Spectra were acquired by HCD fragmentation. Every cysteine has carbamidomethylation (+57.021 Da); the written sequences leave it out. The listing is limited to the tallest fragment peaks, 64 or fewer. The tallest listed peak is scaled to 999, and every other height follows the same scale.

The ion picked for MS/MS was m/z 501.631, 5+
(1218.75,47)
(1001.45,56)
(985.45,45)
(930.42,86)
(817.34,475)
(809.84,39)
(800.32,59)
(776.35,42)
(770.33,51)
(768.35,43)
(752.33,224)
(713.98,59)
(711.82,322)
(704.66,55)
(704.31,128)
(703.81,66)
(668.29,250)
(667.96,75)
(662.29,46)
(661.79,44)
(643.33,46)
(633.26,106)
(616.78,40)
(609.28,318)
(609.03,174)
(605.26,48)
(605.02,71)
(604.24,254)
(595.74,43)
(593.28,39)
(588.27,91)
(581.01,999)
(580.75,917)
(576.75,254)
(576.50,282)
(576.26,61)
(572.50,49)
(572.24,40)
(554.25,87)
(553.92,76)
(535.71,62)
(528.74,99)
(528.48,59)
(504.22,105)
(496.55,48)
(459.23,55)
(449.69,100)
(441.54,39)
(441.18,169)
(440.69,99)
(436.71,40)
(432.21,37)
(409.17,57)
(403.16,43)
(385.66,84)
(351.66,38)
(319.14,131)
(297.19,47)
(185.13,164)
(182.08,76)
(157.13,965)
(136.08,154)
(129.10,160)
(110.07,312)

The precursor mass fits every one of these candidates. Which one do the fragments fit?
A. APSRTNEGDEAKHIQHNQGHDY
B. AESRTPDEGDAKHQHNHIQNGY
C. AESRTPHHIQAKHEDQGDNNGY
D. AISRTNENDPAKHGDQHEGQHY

Choice D (AISRTNENDPAKHGDQHEGQHY). b and y ions matched: 1 for A, 3 for B, 1 for C and 15 for D.

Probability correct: 99%
Ions assigned: y1 182.08, y2 319.14, y4 504.22, y5 633.26, y6^2 385.66, y7^2 449.69, y9^2 535.71, y10^2 604.24, y10^3 403.16, y11^2 668.29, y12^2 703.81, y13^2 752.33, y14^2 809.84, b2 185.13, b9 1001.45, y7-H2O^2 440.69, y7-NH3^2 441.18, a2 157.13, int. PAK 297.19, int. SRTN 459.23, imm. H 110.07, imm. Y 136.08